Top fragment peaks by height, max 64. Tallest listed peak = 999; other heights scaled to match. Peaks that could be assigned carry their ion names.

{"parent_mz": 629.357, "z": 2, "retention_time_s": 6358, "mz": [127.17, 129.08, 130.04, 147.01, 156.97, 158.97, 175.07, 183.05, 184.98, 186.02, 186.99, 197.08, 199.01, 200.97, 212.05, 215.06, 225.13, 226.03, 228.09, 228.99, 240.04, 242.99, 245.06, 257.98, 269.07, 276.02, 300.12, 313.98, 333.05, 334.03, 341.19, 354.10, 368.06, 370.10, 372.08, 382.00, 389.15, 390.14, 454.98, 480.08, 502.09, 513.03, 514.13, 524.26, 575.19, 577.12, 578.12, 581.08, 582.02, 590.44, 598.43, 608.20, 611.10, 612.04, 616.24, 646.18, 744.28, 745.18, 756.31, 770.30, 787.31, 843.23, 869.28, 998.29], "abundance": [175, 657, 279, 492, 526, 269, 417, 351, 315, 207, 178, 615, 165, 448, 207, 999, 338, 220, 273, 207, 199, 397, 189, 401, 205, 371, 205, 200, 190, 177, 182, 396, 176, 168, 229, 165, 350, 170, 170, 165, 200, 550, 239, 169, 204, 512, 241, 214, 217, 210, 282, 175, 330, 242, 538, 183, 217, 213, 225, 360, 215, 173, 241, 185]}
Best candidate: unidentified

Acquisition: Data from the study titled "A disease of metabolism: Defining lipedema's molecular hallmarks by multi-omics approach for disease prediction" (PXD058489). The analysed material came from Homo sapiens. Recorded for this sample: run type: fraction series; material: subcutaneous adipose tissue; fraction: gel slice 1. Protein cleavage by trypsin. Spectra were acquired on Orbitrap Fusion Lumos. The fragment scans are low resolution (about ±0.5 m/z).